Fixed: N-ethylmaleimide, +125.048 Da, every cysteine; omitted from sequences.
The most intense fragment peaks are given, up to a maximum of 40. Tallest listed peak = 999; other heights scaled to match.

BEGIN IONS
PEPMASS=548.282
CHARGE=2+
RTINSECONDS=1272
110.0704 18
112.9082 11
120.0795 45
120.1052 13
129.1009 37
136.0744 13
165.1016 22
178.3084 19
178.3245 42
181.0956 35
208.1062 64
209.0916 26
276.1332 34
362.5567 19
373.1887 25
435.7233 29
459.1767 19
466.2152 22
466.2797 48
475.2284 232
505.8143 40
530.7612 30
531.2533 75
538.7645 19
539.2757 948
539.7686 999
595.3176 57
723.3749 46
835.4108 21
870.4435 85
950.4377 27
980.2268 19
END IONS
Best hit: QPFQEYRK (confidence 99%)
Mods: none | Calculated mass: 1094.5509 Da | Matched intensity: 86% | Cleavages seen: 5 of 7 | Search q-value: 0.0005
Peak identities: {"parent-NH3++": 539.7686, "parent-H2O++": 539.2757, "b7++": 475.2284, "y6": 870.4435, "b2-H2O": 208.1062, "y4": 595.3176, "y3": 466.2797, "y5": 723.3749, "imm F": 120.0795, "y1-H2O": 129.1009, "int. FQ": 276.1332, "y6++": 435.7233, "b2-NH3": 209.0916, "b3": 373.1887, "imm Y": 136.0744}

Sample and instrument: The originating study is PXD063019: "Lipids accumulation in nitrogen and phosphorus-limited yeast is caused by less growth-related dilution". Organisms in this study: Yarrowia lipolytica and Rhodotorula toruloides. Sample conditions: strain: IFO0880; material: cells; method: label-free data-dependent acquisition, Orbitrap Fusion Lumos. The protease here was trypsin. Fragmentation type: HCD.